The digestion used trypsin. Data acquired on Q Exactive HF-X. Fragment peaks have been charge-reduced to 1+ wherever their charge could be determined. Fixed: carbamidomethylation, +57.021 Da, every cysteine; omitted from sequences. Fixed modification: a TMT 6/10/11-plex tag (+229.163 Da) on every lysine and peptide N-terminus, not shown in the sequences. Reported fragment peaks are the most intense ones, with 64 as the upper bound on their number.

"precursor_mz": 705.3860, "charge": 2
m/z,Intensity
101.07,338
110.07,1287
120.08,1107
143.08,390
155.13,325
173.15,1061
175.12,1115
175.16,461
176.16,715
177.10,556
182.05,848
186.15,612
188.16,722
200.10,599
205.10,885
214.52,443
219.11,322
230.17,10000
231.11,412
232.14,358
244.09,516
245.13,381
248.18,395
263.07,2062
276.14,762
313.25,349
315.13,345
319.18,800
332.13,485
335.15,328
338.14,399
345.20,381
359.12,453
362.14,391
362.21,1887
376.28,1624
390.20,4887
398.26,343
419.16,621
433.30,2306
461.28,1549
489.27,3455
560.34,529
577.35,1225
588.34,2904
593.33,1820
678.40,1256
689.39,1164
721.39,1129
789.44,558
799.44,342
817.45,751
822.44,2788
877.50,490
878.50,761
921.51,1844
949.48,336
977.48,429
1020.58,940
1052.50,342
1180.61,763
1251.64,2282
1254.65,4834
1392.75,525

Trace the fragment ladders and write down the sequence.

The neutral mass is 1408.757 Da for the 2+ precursor at m/z 705.3860.

The y series is read from the C-terminus and starts from water plus a proton (19.018):
y1 376.28: +357.26 = K(+229.16)
y2 433.30: +57.02 = G
y3 593.33: +160.03 = C(+57.02)
y4 721.39: +128.06 = Q
y5 822.44: +101.05 = T
y6 921.51: +99.07 = V
y7 1020.58: +99.07 = V
MH+ - last y ion: 389.18 = C(+57.02) with the terminal +229.16

b-ion series, N-terminus onward, starting at 1.007 (a proton):
b1 390.20: +389.19 = C(+57.02) with the terminal +229.16
b2 489.27: +99.07 = V
b3 588.34: +99.07 = V
b4 689.39: +101.05 = T
b5 817.45: +128.06 = Q
b6 977.48: +160.03 = C(+57.02)
Beyond the last b ion, up to the whole peptide (MH+, less water): 414.27 = possibly G + K(+229.16)

The assignment is CVVTQCGK, and calculation gives its mass as 1408.757 Da.

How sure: 0.99
Matched peaks:
* 101.07 = Imm-Q
* 230.17 = whole tag
* 362.21 = a1
* 376.28 = y1
* 390.20 = b1
* 433.30 = y2
* 461.28 = a2
* 489.27 = b2
* 560.34 = a3
* 588.34 = b3
* 593.33 = y3
* 689.39 = b4
* 721.39 = y4
* 799.44 = b5-H2O
* 817.45 = b5
* 822.44 = y5
* 921.51 = y6
* 949.48 = a6
* 977.48 = b6
* 1020.58 = y7